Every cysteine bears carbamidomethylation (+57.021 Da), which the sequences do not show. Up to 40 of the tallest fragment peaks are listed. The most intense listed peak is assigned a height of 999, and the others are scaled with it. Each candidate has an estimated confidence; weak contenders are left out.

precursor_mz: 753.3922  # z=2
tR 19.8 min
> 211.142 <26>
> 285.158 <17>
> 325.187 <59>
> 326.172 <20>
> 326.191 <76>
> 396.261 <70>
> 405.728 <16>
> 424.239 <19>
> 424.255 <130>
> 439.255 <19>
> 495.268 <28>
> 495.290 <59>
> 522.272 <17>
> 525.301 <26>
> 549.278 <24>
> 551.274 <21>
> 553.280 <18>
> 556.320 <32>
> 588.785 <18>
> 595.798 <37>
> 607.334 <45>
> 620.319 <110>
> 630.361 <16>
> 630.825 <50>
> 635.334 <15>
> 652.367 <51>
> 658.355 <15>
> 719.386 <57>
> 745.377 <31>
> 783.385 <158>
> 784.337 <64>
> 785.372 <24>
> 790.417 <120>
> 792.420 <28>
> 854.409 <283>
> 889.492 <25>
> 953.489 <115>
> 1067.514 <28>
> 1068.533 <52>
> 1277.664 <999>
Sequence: DIPLNVAYAM[+15.9949]LNR (confidence 99%)
Monoisotopic mass: 1504.7708 Da
Mass error: -0.6 ppm
Share of listed intensity explained: 80%
Backbone bonds with an ion: 8 of 12
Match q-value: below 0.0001
Protein: Peptidase M16 domain protein (Amuc_0576, B2UPD6)
Residues: 284-296
Protein's organism: Akkermansia muciniphila
Precursor neutral mass: 1504.770 Da
Labelled peaks:
> 211.142 <26> IP internal
> 285.158 <17> NVA internal
> 325.187 <59> PLN internal
> 326.172 <20> b3
> 326.191 <76> none
> 396.261 <70> none
> 405.728 <16> none
> 424.239 <19> none
> 424.255 <130> PLNV internal
> 439.255 <19> b4
> 495.268 <28> none
> 495.290 <59> PLNVA internal
> 522.272 <17> none
> 525.301 <26> none
> 549.278 <24> y4
> 551.274 <21> none
> 553.280 <18> none
> 556.320 <32> y5-CH4SO
> 588.785 <18> none
> 595.798 <37> none
> 607.334 <45> none
> 620.319 <110> y5
> 630.361 <16> none
> 630.825 <50> y11-NH3++
> 635.334 <15> b6-NH3
> 652.367 <51> b6
> 658.355 <15> PLNVAY internal
> 719.386 <57> y6-CH4SO
> 745.377 <31> none
> 783.385 <158> y6
> 784.337 <64> none
> 785.372 <24> none
> 790.417 <120> y7-CH4SO
> 792.420 <28> none
> 854.409 <283> y7
> 889.492 <25> y8-CH4SO
> 953.489 <115> y8
> 1067.514 <28> y9
> 1068.533 <52> none
> 1277.664 <999> y11

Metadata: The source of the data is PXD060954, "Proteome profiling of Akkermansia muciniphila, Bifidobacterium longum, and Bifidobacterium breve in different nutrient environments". Species of origin: Akkermansia muciniphila ATCC BAA-835. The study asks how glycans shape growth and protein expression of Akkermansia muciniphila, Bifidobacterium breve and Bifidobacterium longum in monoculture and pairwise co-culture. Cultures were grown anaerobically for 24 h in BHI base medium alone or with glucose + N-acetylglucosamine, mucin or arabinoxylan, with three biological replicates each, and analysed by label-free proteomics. Enzyme: trypsin. Instrument | timsTOF Pro.